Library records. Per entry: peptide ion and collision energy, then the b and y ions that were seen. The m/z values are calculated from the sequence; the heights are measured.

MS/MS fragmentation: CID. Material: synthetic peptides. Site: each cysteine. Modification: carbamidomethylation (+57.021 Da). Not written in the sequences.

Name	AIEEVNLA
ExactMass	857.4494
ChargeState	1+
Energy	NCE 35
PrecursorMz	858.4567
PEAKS
416.250(2) <y(4)>,
443.214(7) <b(4)>,
542.282(19) <b(5)>,
545.293(2) <y(5)>,
656.325(24) <b(6)>,
674.336(4) <y(6)>,
769.409(100) <b(7)>

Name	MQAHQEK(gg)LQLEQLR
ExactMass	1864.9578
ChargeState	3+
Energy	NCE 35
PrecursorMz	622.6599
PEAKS
234.605(2) <b(4) 2+>,
260.106(10) <b(2)>,
273.156(2) <y(4) 2+>,
288.203(8) <y(2)>,
331.143(4) <b(3)>,
363.155(2) <b(6) 2+>,
393.727(3) <y(6) 2+>,
416.262(21) <y(3)>,
450.269(6) <y(7) 2+>,
468.202(9) <b(4)>,
484.224(35) <b(7) 2+>,
540.766(82) <b(8) 2+>,
545.304(59) <y(4)>,
571.338(11) <y(8) 2+>,
596.261(35) <b(5)>,
604.796(100) <b(9) 2+>,
635.859(3) <y(9) 2+>,
658.388(75) <y(5)>,
661.338(60) <b(10) 2+>,
699.889(5) <y(10) 2+>,
725.304(22) <b(6)>,
768.418(14) <y(11) 2+>,
786.447(55) <y(6)>,
789.888(3) <b(12) 2+>,
803.937(62) <y(12) 2+>,
846.430(14) <b(13) 2+>,
867.966(6) <y(13) 2+>,
899.531(10) <y(7)>,
967.441(10) <b(7)>,
1080.526(7) <b(8)>,
1208.584(1) <b(9)>

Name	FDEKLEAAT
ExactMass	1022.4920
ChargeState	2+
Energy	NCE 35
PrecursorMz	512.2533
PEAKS
263.103(21) <b(2)>,
392.145(7) <b(3)>,
417.206(14) <b(7) 2+>,
438.719(29) <y(8) 2+>,
452.724(100) <b(8) 2+>,
632.361(7) <y(6)>,
633.324(14) <b(5)>,
761.404(36) <y(7)>,
762.367(43) <b(6)>,
833.404(29) <b(7)>,
904.441(93) <b(8)>

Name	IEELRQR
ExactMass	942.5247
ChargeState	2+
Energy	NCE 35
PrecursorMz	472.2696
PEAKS
175.119(12) <y(1)>,
243.134(14) <b(2)>,
286.685(100) <y(4) 2+>,
303.178(14) <y(2)>,
321.184(1) <b(5) 2+>,
351.206(98) <y(5) 2+>,
372.177(6) <b(3)>,
415.728(27) <y(6) 2+>,
572.363(8) <y(4)>,
641.362(20) <b(5)>,
701.405(6) <y(5)>,
769.420(21) <b(6)>,
830.448(3) <y(6)>

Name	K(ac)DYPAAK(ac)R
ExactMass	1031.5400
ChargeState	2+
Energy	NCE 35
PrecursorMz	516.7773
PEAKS
175.119(5) <y(1)>,
273.632(1) <b(4) 2+>,
286.140(25) <b(2)>,
292.679(2) <y(5) 2+>,
345.224(8) <y(2)>,
374.211(8) <y(6) 2+>,
416.262(10) <y(3)>,
429.721(1) <b(7) 2+>,
431.725(2) <y(7) 2+>,
449.203(61) <b(3)>,
487.299(10) <y(4)>,
546.256(7) <b(4)>,
584.352(100) <y(5)>,
617.293(4) <b(5)>,
688.330(4) <b(6)>,
747.415(41) <y(6)>,
858.436(6) <b(7)>,
862.442(5) <y(7)>

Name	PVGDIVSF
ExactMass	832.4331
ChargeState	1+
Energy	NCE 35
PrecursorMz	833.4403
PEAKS
254.150(5) <b(3)>,
352.187(2) <y(3)>,
369.177(85) <b(4)>,
465.271(1) <y(4)>,
482.261(61) <b(5)>,
580.298(1) <y(5)>,
581.329(100) <b(6)>,
637.319(2) <y(6)>,
668.361(46) <b(7)>,
736.388(2) <y(7)>